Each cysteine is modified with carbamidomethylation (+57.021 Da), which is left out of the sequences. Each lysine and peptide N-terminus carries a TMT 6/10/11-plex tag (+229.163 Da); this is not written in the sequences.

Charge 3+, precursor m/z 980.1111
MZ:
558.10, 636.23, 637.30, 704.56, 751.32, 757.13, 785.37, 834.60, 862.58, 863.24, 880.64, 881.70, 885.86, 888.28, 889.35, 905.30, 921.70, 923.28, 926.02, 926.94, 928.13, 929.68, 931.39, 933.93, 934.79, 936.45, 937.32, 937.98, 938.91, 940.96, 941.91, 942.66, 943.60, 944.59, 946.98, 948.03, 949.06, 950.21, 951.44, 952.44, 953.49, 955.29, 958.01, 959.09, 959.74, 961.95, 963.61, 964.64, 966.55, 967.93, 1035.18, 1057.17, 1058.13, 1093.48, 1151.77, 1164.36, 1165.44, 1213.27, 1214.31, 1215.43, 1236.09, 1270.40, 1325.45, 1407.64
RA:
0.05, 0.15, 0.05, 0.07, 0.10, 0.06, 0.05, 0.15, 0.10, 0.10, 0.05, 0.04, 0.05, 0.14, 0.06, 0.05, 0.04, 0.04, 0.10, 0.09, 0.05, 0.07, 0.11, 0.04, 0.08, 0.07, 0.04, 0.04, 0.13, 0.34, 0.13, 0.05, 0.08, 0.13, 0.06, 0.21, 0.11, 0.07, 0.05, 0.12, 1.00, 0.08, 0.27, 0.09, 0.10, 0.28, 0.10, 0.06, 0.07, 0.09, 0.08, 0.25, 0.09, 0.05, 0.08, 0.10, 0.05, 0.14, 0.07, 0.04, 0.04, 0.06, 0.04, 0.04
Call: HTCEQGDGVGPYGWEFHDGLSFGR with an M+1 precursor, strong
Modifications: only the fixed ones | Calculated monoisotopic mass: 2936.3139 Da | Organism: Homo sapiens | Order not shown by the fragments: H1-E4, Q5-D7, G8-V9, P11-Y12, G13-W14, E15-F16, G19-R24
What each peak is: {"y6": 636.23, "y6+i": 637.30, "y7": 751.32, "b4": 757.13, "y14²⁺": 834.60, "y15²⁺": 863.24, "y8": 888.28, "y8+i": 889.35, "y17²⁺": 940.96, "b7": 1057.17, "b7+i": 1058.13, "b18²⁺": 1151.77, "y10": 1164.36, "y10+i": 1165.44, "b9": 1213.27, "b9+i": 1214.31, "b10": 1270.40, "y12": 1407.64}

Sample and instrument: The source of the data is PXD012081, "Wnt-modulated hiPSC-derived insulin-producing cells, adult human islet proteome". The sample comes from Homo sapiens. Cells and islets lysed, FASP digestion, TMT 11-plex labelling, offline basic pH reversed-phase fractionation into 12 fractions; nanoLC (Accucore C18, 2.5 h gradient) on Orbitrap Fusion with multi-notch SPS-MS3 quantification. Recorded for this sample: run type: fraction series; material: hiPSC-derived pancreatic endocrine cells and adult pancreatic islets (mixed in TMT pool); extract: basic pH reversed-phase peptide fraction. Peptides were produced with trypsin as the protease. Instrument = Orbitrap Fusion; fragmentation = CID. Fragment masses are of low resolution, good to about 0.5 m/z.